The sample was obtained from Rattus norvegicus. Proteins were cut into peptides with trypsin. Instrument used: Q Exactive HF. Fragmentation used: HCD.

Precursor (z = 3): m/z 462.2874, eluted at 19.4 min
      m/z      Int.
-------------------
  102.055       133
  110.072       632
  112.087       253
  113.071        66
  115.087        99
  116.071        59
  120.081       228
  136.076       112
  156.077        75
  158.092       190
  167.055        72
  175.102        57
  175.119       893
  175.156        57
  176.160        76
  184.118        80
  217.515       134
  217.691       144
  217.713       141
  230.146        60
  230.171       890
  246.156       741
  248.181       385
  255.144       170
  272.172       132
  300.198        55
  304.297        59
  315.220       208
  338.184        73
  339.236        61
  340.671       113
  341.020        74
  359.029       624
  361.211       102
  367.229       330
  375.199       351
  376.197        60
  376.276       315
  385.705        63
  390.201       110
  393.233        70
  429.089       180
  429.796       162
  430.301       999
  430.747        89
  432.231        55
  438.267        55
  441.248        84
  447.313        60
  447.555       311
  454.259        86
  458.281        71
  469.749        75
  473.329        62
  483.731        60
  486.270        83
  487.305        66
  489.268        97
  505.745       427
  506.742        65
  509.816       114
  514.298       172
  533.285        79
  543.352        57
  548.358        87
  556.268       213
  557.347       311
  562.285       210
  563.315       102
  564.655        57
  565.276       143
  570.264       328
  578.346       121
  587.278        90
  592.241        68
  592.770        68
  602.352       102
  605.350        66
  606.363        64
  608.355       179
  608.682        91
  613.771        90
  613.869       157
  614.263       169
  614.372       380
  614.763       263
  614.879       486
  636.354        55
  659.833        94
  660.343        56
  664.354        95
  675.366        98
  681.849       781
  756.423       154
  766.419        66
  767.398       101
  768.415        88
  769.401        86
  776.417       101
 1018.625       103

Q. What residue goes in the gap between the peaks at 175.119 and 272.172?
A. Difference 97.053, in line with proline (P) (residue mass 97.053).

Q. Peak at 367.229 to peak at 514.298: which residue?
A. A residue mass of 147.068, that of phenylalanine (F), matches the observed gap of 147.069.

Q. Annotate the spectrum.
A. y1 +R 175.119, y2 +P 272.172, y3 2+ +K(+229.16) 315.220, y6 +FIE 1018.625, y6 2+ 509.816, b1 +(+229.16)-H 367.229, b1 2+ 184.118, b2 +F 514.298, b4 +IE 756.423, b5 2+ +K(+229.16) 557.347, y1-NH3 158.092, y2-NH3 255.144, a1 339.236, internal-FIE 390.201, imm. E 102.055, imm. H 110.072, imm. R-NH3 112.087, imm. F 120.081, tag ion 230.171

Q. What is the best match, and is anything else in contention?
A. (+229.16)-HFIEK(+229.16)PR (high)

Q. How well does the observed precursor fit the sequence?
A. Since the calculated m/z is 462.2870, the error works out to +0.8 ppm.